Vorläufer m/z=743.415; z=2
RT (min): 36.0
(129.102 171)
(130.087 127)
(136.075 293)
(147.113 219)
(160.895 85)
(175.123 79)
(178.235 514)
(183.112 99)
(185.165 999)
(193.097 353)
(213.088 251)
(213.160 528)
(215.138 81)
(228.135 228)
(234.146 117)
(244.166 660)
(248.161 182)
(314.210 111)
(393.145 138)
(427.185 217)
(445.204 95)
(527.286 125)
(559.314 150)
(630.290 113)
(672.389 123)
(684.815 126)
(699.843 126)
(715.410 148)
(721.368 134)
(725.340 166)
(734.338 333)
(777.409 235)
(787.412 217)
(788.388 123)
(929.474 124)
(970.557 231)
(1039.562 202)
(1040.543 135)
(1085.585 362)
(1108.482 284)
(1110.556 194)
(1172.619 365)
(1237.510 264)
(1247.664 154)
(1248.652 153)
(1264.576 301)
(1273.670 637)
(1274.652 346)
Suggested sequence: VITSDGGIALSEVPK (prob. 99%)
Modified residues: none; Formula: C65H112N16O23; Calculated monoisotopic mass: 1484.8086 Da; Share of listed intensity explained: 43%; Cleavages seen: 8 of 14; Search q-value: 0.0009; Precursor neutral mass: 1484.815 Da; Order not fixed by the main ion series: V1-I2, G6-A9, S11-V13
Fragment matches:
- y1, 147.113
- y2, 244.166
- y5, 559.314
- y6, 672.389
- y10, 970.557
- y11, 1085.585
- y12, 1172.619
- y13, 1273.670
- b2, 213.160
- b3, 314.210
- y1-H2O, 129.102
- y1-NH3, 130.087
- a2, 185.165
- int GGI, 228.135

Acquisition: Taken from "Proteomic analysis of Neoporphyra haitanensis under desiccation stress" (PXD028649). Organism of origin: Pyropia haitanensis. The sample: material: thalli; treatment: hydrated (control). enzyme=trypsin. Mass spectrometer Orbitrap Fusion Lumos, fragmentation HCD.